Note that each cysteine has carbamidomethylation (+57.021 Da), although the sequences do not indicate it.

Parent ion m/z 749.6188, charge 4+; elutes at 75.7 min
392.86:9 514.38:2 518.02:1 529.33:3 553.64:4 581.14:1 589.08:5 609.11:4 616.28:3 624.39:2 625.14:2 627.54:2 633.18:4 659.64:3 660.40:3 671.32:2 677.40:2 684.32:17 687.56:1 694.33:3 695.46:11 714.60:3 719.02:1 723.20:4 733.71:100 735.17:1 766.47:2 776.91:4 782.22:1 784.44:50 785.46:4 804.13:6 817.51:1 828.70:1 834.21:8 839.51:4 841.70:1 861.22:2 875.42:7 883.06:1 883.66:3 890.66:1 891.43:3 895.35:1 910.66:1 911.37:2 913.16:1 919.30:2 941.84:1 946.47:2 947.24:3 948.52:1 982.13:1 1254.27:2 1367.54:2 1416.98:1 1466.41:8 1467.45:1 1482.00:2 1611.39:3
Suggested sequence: GPGQQGPGGLGGAAAAAAYGGLGGFGAGQQGPGQR
Certainty: possible
Observed mass: 2994.446 Da
Ion assignments:
392.86 9 none
514.38 2 none
518.02 1 none
529.33 3 none
553.64 4 none
581.14 1 none
589.08 5 none
609.11 4 none
616.28 3 none
624.39 2 none
625.14 2 none
627.54 2 none
633.18 4 none
659.64 3 none
660.40 3 none
671.32 2 none
677.40 2 none
684.32 17 none
687.56 1 none
694.33 3 none
695.46 11 b18 2+
714.60 3 none
719.02 1 none
723.20 4 none
733.71 100 none
735.17 1 none
766.47 2 none
776.91 4 b19 2+
782.22 1 none
784.44 50 none
785.46 4 none
804.13 6 y17 2+
817.51 1 none
828.70 1 none
834.21 8 b21 2+
839.51 4 y18 2+
841.70 1 none
861.22 2 none
875.42 7 none
883.06 1 none
883.66 3 none
890.66 1 none
891.43 3 none
895.35 1 none
910.66 1 none
911.37 2 none
913.16 1 none
919.30 2 b23 2+
941.84 1 none
946.47 2 none
947.24 3 none
948.52 1 none
982.13 1 none
1254.27 2 none
1367.54 2 none
1416.98 1 none
1466.41 8 none
1467.45 1 none
1482.00 2 none
1611.39 3 none

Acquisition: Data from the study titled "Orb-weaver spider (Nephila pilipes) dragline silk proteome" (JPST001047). The sample derives from Nephila pilipes. Proteomic characterisation of dragline silk from the orb-weaver spider Nephila pilipes. Three silk samples were each analysed in three repeated injections; there are no experimental groups. The sample: material: dragline silk. The digestion used trypsin. The instrument used was LTQ Orbitrap. Expect fragment mass errors of up to 0.5 m/z.